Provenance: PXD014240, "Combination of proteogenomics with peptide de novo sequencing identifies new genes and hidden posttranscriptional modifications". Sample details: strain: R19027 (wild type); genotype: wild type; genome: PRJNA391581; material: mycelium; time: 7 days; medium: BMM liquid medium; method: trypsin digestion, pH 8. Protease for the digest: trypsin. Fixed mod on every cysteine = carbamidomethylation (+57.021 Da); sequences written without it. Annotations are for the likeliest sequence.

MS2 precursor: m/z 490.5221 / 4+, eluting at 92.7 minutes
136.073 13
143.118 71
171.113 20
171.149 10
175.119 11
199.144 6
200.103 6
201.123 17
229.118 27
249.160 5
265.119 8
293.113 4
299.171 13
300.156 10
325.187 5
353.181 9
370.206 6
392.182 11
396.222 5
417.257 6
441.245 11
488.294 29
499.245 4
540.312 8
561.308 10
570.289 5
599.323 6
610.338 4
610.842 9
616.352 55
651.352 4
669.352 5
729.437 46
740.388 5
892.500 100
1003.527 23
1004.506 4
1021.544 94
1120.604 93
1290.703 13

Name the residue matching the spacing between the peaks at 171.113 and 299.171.
Observed difference: 128.058. Matching residue: glutamine (Q). Residue mass: 128.059.

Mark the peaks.
175.12 [y1 +R], 417.26 [y3 +NK], 488.29 [y4 +A], 616.35 [y5 +Q], 729.44 [y6 +L], 892.50 [y7 +Y], 1021.54 [y8 +E], 1120.60 [y9 +V], 610.34 [y10++ +V], 171.11 [b2 +GI], 299.17 [b3 +Q], 370.21 [b4 +A], 441.25 [b5 +A], 540.31 [b6 +V], 669.35 [b7 +E], 740.39 [b8 +A], 599.32 [y5-NH3], 1003.53 [y8-H2O], 1004.51 [y8-NH3], 353.18 [b4-NH3], 651.35 [b7-H2O], 143.12 [a2], 171.15 [internal VV-CO], 199.14 [internal VV], 200.10 [internal QA], 201.12 [internal VE-CO], 229.12 [internal VE], 265.12 [internal EY-CO], 293.11 [internal EY], 300.16 [internal AVE], 392.18 [internal VEY]

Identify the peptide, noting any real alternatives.
GIQAAVEAVVEYLQANKR (confidence 99%)

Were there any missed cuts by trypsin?
Cleavage was missed after K17, for a total of 1.

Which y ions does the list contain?
y1, y3, y4, y5, y6, y7, y8, y9 and y10.

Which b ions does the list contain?
b2, b3, b4, b5, b6, b7 and b8.

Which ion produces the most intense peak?
m/z 892.500 is labelled y7, which refers to the last 7 residues (YLQANKR), charge 1+.